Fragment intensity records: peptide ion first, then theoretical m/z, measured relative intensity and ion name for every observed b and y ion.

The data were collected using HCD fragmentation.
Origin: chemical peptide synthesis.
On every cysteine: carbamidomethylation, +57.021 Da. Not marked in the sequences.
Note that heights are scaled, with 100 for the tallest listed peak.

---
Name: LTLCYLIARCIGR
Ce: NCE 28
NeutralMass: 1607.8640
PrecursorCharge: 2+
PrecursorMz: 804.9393
data:
  - {mz: 175.119, intensity: 100, annotation: "y1"}
  - {mz: 215.139, intensity: 39, annotation: "b2"}
  - {mz: 232.140, intensity: 38, annotation: "y2"}
  - {mz: 479.784, intensity: 23, annotation: "y8²⁺"}
  - {mz: 488.254, intensity: 22, annotation: "b4"}
  - {mz: 505.255, intensity: 49, annotation: "y4"}
  - {mz: 561.316, intensity: 33, annotation: "y9²⁺"}
  - {mz: 689.373, intensity: 33, annotation: "b11²⁺"}
  - {mz: 697.873, intensity: 41, annotation: "y11²⁺"}
  - {mz: 748.397, intensity: 51, annotation: "y12²⁺"}
  - {mz: 1104.623, intensity: 94, annotation: "b9"}
  - {mz: 1264.654, intensity: 72, annotation: "b10"}
  - {mz: 1377.738, intensity: 45, annotation: "b11"}
  - {mz: 1434.760, intensity: 71, annotation: "b12"}

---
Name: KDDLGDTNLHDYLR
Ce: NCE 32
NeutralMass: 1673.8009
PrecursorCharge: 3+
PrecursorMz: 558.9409
data:
  - {mz: 175.119, intensity: 33, annotation: "y1"}
  - {mz: 244.129, intensity: 16, annotation: "b2"}
  - {mz: 288.203, intensity: 10, annotation: "y2"}
  - {mz: 322.648, intensity: 1, annotation: "b6²⁺"}
  - {mz: 352.180, intensity: 66, annotation: "y5²⁺"}
  - {mz: 359.156, intensity: 16, annotation: "b3"}
  - {mz: 373.172, intensity: 1, annotation: "b7²⁺"}
  - {mz: 408.722, intensity: 16, annotation: "y6²⁺"}
  - {mz: 430.193, intensity: 1, annotation: "b8²⁺"}
  - {mz: 451.266, intensity: 53, annotation: "y3"}
  - {mz: 465.743, intensity: 9, annotation: "y7²⁺"}
  - {mz: 472.240, intensity: 8, annotation: "b4"}
  - {mz: 486.735, intensity: 1, annotation: "b9²⁺"}
  - {mz: 516.267, intensity: 45, annotation: "y8²⁺"}
  - {mz: 529.262, intensity: 4, annotation: "b5"}
  - {mz: 555.265, intensity: 5, annotation: "b10²⁺"}
  - {mz: 566.293, intensity: 100, annotation: "y4"}
  - {mz: 573.781, intensity: 12, annotation: "y9²⁺"}
  - {mz: 602.291, intensity: 56, annotation: "y10²⁺"}
  - {mz: 612.778, intensity: 12, annotation: "b11²⁺"}
  - {mz: 644.289, intensity: 19, annotation: "b6"}
  - {mz: 658.833, intensity: 36, annotation: "y11²⁺"}
  - {mz: 694.310, intensity: 4, annotation: "b12²⁺"}
  - {mz: 703.352, intensity: 97, annotation: "y5"}
  - {mz: 716.347, intensity: 27, annotation: "y12²⁺"}
  - {mz: 745.336, intensity: 7, annotation: "b7"}
  - {mz: 750.852, intensity: 1, annotation: "b13²⁺"}
  - {mz: 773.860, intensity: 44, annotation: "y13²⁺"}
  - {mz: 816.436, intensity: 20, annotation: "y6"}
  - {mz: 859.379, intensity: 17, annotation: "b8"}
  - {mz: 930.479, intensity: 13, annotation: "y7"}
  - {mz: 972.463, intensity: 10, annotation: "b9"}
  - {mz: 1031.527, intensity: 9, annotation: "y8"}
  - {mz: 1146.554, intensity: 5, annotation: "y9"}
  - {mz: 1203.575, intensity: 16, annotation: "y10"}
  - {mz: 1316.659, intensity: 1, annotation: "y11"}

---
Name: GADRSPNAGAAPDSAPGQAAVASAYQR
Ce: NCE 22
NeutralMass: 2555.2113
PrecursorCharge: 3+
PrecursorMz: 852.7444
data:
  - {mz: 129.066, intensity: 1, annotation: "b2"}
  - {mz: 175.119, intensity: 4, annotation: "y1"}
  - {mz: 303.178, intensity: 3, annotation: "y2"}
  - {mz: 413.694, intensity: 2, annotation: "b9²⁺"}
  - {mz: 449.212, intensity: 8, annotation: "b10²⁺"}
  - {mz: 466.241, intensity: 9, annotation: "y3"}
  - {mz: 484.731, intensity: 9, annotation: "b11²⁺"}
  - {mz: 487.226, intensity: 2, annotation: "b5"}
  - {mz: 533.257, intensity: 1, annotation: "b12²⁺"}
  - {mz: 537.278, intensity: 10, annotation: "y4"}
  - {mz: 590.771, intensity: 4, annotation: "b13²⁺"}
  - {mz: 609.815, intensity: 100, annotation: "y12²⁺"}
  - {mz: 624.310, intensity: 20, annotation: "y5"}
  - {mz: 634.287, intensity: 13, annotation: "b14²⁺"}
  - {mz: 669.805, intensity: 23, annotation: "b15²⁺"}
  - {mz: 688.849, intensity: 1, annotation: "y14²⁺"}
  - {mz: 695.347, intensity: 35, annotation: "y6"}
  - {mz: 718.332, intensity: 1, annotation: "b16²⁺"}
  - {mz: 746.842, intensity: 3, annotation: "b17²⁺"}
  - {mz: 769.359, intensity: 3, annotation: "b8"}
  - {mz: 794.416, intensity: 19, annotation: "y7"}
  - {mz: 794.889, intensity: 21, annotation: "y16²⁺"}
  - {mz: 810.872, intensity: 5, annotation: "b18²⁺"}
  - {mz: 826.380, intensity: 3, annotation: "b9"}
  - {mz: 830.408, intensity: 5, annotation: "y17²⁺"}
  - {mz: 846.390, intensity: 15, annotation: "b19²⁺"}
  - {mz: 865.453, intensity: 26, annotation: "y8"}
  - {mz: 881.909, intensity: 10, annotation: "b20²⁺"}
  - {mz: 894.437, intensity: 2, annotation: "y19²⁺"}
  - {mz: 897.417, intensity: 9, annotation: "b10"}
  - {mz: 931.443, intensity: 6, annotation: "b21²⁺"}
  - {mz: 936.490, intensity: 17, annotation: "y9"}
  - {mz: 966.962, intensity: 5, annotation: "b22²⁺"}
  - {mz: 968.454, intensity: 37, annotation: "b11"}
  - {mz: 1064.548, intensity: 3, annotation: "y10"}
  - {mz: 1121.570, intensity: 5, annotation: "y11"}
  - {mz: 1180.534, intensity: 3, annotation: "b13"}
  - {mz: 1218.623, intensity: 41, annotation: "y12"}
  - {mz: 1267.566, intensity: 2, annotation: "b14"}
  - {mz: 1338.603, intensity: 36, annotation: "b15"}
  - {mz: 1376.692, intensity: 2, annotation: "y14"}

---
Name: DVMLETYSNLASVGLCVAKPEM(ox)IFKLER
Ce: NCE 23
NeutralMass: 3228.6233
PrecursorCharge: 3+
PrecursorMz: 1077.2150
data:
  - {mz: 175.119, intensity: 9, annotation: "y1"}
  - {mz: 215.103, intensity: 39, annotation: "b2"}
  - {mz: 346.143, intensity: 78, annotation: "b3"}
  - {mz: 417.246, intensity: 3, annotation: "y3"}
  - {mz: 459.227, intensity: 33, annotation: "b4"}
  - {mz: 588.270, intensity: 20, annotation: "b5"}
  - {mz: 589.816, intensity: 10, annotation: "y9²⁺"}
  - {mz: 653.863, intensity: 6, annotation: "y10²⁺"}
  - {mz: 689.317, intensity: 15, annotation: "b6"}
  - {mz: 818.931, intensity: 6, annotation: "y13²⁺"}
  - {mz: 852.381, intensity: 8, annotation: "b7"}
  - {mz: 903.984, intensity: 28, annotation: "y15²⁺"}
  - {mz: 939.413, intensity: 5, annotation: "b8"}
  - {mz: 953.518, intensity: 15, annotation: "y16²⁺"}
  - {mz: 997.034, intensity: 36, annotation: "y17²⁺"}
  - {mz: 1032.553, intensity: 51, annotation: "y18²⁺"}
  - {mz: 1089.095, intensity: 25, annotation: "y19²⁺"}
  - {mz: 1146.116, intensity: 28, annotation: "y20²⁺"}
  - {mz: 1166.540, intensity: 8, annotation: "b10"}
  - {mz: 1178.624, intensity: 15, annotation: "y9"}
  - {mz: 1189.632, intensity: 100, annotation: "y21²⁺"}
  - {mz: 1237.577, intensity: 5, annotation: "b11"}
  - {mz: 1271.164, intensity: 62, annotation: "y22²⁺"}
  - {mz: 1321.688, intensity: 89, annotation: "y23²⁺"}
  - {mz: 1386.209, intensity: 75, annotation: "y24²⁺"}
  - {mz: 1423.677, intensity: 3, annotation: "b13"}
  - {mz: 1442.751, intensity: 24, annotation: "y25²⁺"}
  - {mz: 1508.271, intensity: 7, annotation: "y26²⁺"}

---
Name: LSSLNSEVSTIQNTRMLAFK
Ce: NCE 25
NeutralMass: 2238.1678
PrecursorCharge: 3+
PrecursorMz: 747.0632
data:
  - {mz: 147.113, intensity: 17, annotation: "y1"}
  - {mz: 201.123, intensity: 36, annotation: "b2"}
  - {mz: 288.155, intensity: 8, annotation: "b3"}
  - {mz: 294.181, intensity: 6, annotation: "y2"}
  - {mz: 383.226, intensity: 11, annotation: "y6²⁺"}
  - {mz: 705.382, intensity: 33, annotation: "y12²⁺"}
  - {mz: 754.916, intensity: 44, annotation: "y13²⁺"}
  - {mz: 819.438, intensity: 24, annotation: "y14²⁺"}
  - {mz: 862.954, intensity: 79, annotation: "y15²⁺"}
  - {mz: 917.457, intensity: 8, annotation: "b9"}
  - {mz: 919.975, intensity: 100, annotation: "y16²⁺"}
  - {mz: 976.517, intensity: 39, annotation: "y17²⁺"}
  - {mz: 1018.505, intensity: 21, annotation: "b10"}
  - {mz: 1020.033, intensity: 84, annotation: "y18²⁺"}
  - {mz: 1063.549, intensity: 54, annotation: "y19²⁺"}

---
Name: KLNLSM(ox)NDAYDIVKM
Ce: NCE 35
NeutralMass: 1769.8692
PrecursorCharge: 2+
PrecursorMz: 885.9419
data:
  - {mz: 242.186, intensity: 13, annotation: "b2"}
  - {mz: 278.153, intensity: 100, annotation: "y2"}
  - {mz: 356.229, intensity: 11, annotation: "b3"}
  - {mz: 377.222, intensity: 11, annotation: "y3"}
  - {mz: 466.729, intensity: 14, annotation: "b8²⁺"}
  - {mz: 469.313, intensity: 19, annotation: "b4"}
  - {mz: 490.306, intensity: 6, annotation: "y4"}
  - {mz: 556.345, intensity: 11, annotation: "b5"}
  - {mz: 605.333, intensity: 7, annotation: "y5"}
  - {mz: 641.293, intensity: 10, annotation: "b11²⁺"}
  - {mz: 817.424, intensity: 6, annotation: "b7"}
  - {mz: 932.451, intensity: 22, annotation: "b8"}
  - {mz: 1003.488, intensity: 26, annotation: "b9"}
  - {mz: 1281.578, intensity: 40, annotation: "b11"}

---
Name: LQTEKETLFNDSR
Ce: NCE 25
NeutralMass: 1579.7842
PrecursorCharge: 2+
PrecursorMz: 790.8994
data:
  - {mz: 175.119, intensity: 17, annotation: "y1"}
  - {mz: 242.150, intensity: 59, annotation: "b2"}
  - {mz: 262.151, intensity: 100, annotation: "y2"}
  - {mz: 343.198, intensity: 21, annotation: "b3"}
  - {mz: 472.240, intensity: 19, annotation: "b4"}
  - {mz: 491.221, intensity: 14, annotation: "y4"}
  - {mz: 555.283, intensity: 19, annotation: "y9²⁺"}
  - {mz: 600.335, intensity: 5, annotation: "b5"}
  - {mz: 619.804, intensity: 5, annotation: "y10²⁺"}
  - {mz: 638.289, intensity: 35, annotation: "y5"}
  - {mz: 670.328, intensity: 97, annotation: "y11²⁺"}
  - {mz: 729.378, intensity: 25, annotation: "b6"}
  - {mz: 734.357, intensity: 31, annotation: "y12²⁺"}
  - {mz: 751.373, intensity: 35, annotation: "y6"}
  - {mz: 830.425, intensity: 7, annotation: "b7"}
  - {mz: 852.421, intensity: 43, annotation: "y7"}
  - {mz: 943.509, intensity: 18, annotation: "b8"}
  - {mz: 981.464, intensity: 66, annotation: "y8"}
  - {mz: 1090.578, intensity: 5, annotation: "b9"}
  - {mz: 1109.559, intensity: 57, annotation: "y9"}
  - {mz: 1238.601, intensity: 30, annotation: "y10"}
  - {mz: 1319.648, intensity: 42, annotation: "b11"}
  - {mz: 1339.649, intensity: 81, annotation: "y11"}

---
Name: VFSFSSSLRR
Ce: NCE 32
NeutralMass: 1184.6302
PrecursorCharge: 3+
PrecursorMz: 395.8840
data:
  - {mz: 175.119, intensity: 24, annotation: "y1"}
  - {mz: 222.656, intensity: 1, annotation: "y3²⁺"}
  - {mz: 247.144, intensity: 6, annotation: "b2"}
  - {mz: 266.172, intensity: 2, annotation: "y4²⁺"}
  - {mz: 309.688, intensity: 3, annotation: "y5²⁺"}
  - {mz: 331.220, intensity: 1, annotation: "y2"}
  - {mz: 334.176, intensity: 1, annotation: "b3"}
  - {mz: 353.204, intensity: 9, annotation: "y6²⁺"}
  - {mz: 426.738, intensity: 18, annotation: "y7²⁺"}
  - {mz: 444.304, intensity: 1, annotation: "y3"}
  - {mz: 470.254, intensity: 100, annotation: "y8²⁺"}
  - {mz: 543.788, intensity: 48, annotation: "y9²⁺"}
  - {mz: 618.368, intensity: 3, annotation: "y5"}
  - {mz: 705.400, intensity: 8, annotation: "y6"}
  - {mz: 852.469, intensity: 2, annotation: "y7"}
  - {mz: 939.501, intensity: 1, annotation: "y8"}

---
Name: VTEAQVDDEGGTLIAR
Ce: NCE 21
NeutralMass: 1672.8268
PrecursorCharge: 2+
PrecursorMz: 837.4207
data:
  - {mz: 175.119, intensity: 12, annotation: "y1"}
  - {mz: 201.123, intensity: 12, annotation: "b2"}
  - {mz: 246.156, intensity: 34, annotation: "y2"}
  - {mz: 330.166, intensity: 17, annotation: "b3"}
  - {mz: 359.240, intensity: 15, annotation: "y3"}
  - {mz: 401.203, intensity: 30, annotation: "b4"}
  - {mz: 472.324, intensity: 11, annotation: "y4"}
  - {mz: 529.262, intensity: 48, annotation: "b5"}
  - {mz: 573.372, intensity: 4, annotation: "y5"}
  - {mz: 628.330, intensity: 36, annotation: "b6"}
  - {mz: 630.393, intensity: 11, annotation: "y6"}
  - {mz: 637.323, intensity: 9, annotation: "y12²⁺"}
  - {mz: 672.841, intensity: 14, annotation: "y13²⁺"}
  - {mz: 687.415, intensity: 30, annotation: "y7"}
  - {mz: 737.363, intensity: 23, annotation: "y14²⁺"}
  - {mz: 743.357, intensity: 10, annotation: "b7"}
  - {mz: 787.886, intensity: 10, annotation: "y15²⁺"}
  - {mz: 816.457, intensity: 13, annotation: "y8"}
  - {mz: 931.484, intensity: 25, annotation: "y9"}
  - {mz: 987.427, intensity: 9, annotation: "b9"}
  - {mz: 1046.511, intensity: 100, annotation: "y10"}
  - {mz: 1145.580, intensity: 67, annotation: "y11"}
  - {mz: 1273.638, intensity: 35, annotation: "y12"}
  - {mz: 1315.601, intensity: 4, annotation: "b13"}
  - {mz: 1344.675, intensity: 18, annotation: "y13"}
  - {mz: 1428.685, intensity: 8, annotation: "b14"}
  - {mz: 1473.718, intensity: 4, annotation: "y14"}

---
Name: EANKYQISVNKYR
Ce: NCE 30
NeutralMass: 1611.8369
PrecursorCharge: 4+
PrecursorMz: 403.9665
data:
  - {mz: 175.119, intensity: 22, annotation: "y1"}
  - {mz: 201.087, intensity: 1, annotation: "b2"}
  - {mz: 233.642, intensity: 3, annotation: "y3²⁺"}
  - {mz: 290.664, intensity: 25, annotation: "y4²⁺"}
  - {mz: 338.182, intensity: 38, annotation: "y2"}
  - {mz: 340.198, intensity: 21, annotation: "y5²⁺"}
  - {mz: 383.714, intensity: 99, annotation: "y6²⁺"}
  - {mz: 433.579, intensity: 7, annotation: "y10³⁺"}
  - {mz: 440.256, intensity: 41, annotation: "y7²⁺"}
  - {mz: 466.277, intensity: 31, annotation: "y3"}
  - {mz: 471.593, intensity: 7, annotation: "y11³⁺"}
  - {mz: 495.272, intensity: 16, annotation: "y12³⁺"}
  - {mz: 504.285, intensity: 5, annotation: "y8²⁺"}
  - {mz: 580.320, intensity: 100, annotation: "y4"}
  - {mz: 585.817, intensity: 12, annotation: "y9²⁺"}
  - {mz: 649.864, intensity: 4, annotation: "y10²⁺"}
  - {mz: 679.389, intensity: 23, annotation: "y5"}
  - {mz: 766.421, intensity: 43, annotation: "y6"}
  - {mz: 879.505, intensity: 7, annotation: "y7"}
  - {mz: 1007.563, intensity: 2, annotation: "y8"}

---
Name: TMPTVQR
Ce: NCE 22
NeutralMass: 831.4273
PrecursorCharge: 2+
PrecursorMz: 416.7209
data:
  - {mz: 175.119, intensity: 1, annotation: "y1"}
  - {mz: 233.095, intensity: 18, annotation: "b2"}
  - {mz: 300.677, intensity: 100, annotation: "y5²⁺"}
  - {mz: 303.178, intensity: 1, annotation: "y2"}
  - {mz: 366.197, intensity: 2, annotation: "y6²⁺"}
  - {mz: 402.246, intensity: 3, annotation: "y3"}
  - {mz: 503.294, intensity: 4, annotation: "y4"}
  - {mz: 600.346, intensity: 95, annotation: "y5"}